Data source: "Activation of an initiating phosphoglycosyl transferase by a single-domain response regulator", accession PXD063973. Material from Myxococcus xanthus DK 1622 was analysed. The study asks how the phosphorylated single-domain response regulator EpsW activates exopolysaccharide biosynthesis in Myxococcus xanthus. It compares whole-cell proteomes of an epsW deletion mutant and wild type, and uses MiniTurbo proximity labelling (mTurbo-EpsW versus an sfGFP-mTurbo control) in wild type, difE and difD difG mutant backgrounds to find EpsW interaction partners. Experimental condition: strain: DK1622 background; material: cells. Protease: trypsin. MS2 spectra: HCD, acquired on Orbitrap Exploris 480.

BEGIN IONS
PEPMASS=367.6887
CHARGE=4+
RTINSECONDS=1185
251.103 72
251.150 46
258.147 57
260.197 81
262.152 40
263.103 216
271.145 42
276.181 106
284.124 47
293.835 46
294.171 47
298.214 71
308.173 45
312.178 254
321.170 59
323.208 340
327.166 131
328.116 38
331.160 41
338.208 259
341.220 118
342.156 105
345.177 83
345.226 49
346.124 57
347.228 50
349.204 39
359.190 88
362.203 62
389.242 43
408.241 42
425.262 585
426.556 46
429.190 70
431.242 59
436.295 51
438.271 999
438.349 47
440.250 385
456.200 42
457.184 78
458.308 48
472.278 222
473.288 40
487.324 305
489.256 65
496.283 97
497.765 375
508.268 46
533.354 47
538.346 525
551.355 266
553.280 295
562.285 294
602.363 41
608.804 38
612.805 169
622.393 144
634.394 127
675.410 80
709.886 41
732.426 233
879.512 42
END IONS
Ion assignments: {"y2": 312.178, "y3": 425.262, "y4": 538.346, "y5": 675.410, "y5 2+": 338.208, "y6": 732.426, "y7 2+": 440.250, "y7 3+": 293.835, "y8 2+": 497.765, "y9 2+": 562.285, "y10 2+": 612.805, "b4": 345.177, "y3-NH3": 408.241, "y8-NH3 2+": 489.256, "y9-H2O 2+": 553.280, "b4-H2O": 327.166, "int. HI": 251.150, "int. DF": 263.103, "int. GHI": 308.173, "int. TED-H2O": 328.116, "int. FGH": 342.156, "int. TED": 346.124, "int. DFGH": 457.184, "y7 3+ isotope": 294.171}
Top hit: TAATEDFGHILHR 99%
Mass error: -0.6 ppm | Protein match: Oxygen-dependent FAD-linked oxidoreductase (MXAN_6144, Q1CZ98) | Neutral mass: 1466.726 Da | Order not shown by the fragments: T1-A3, H12-R13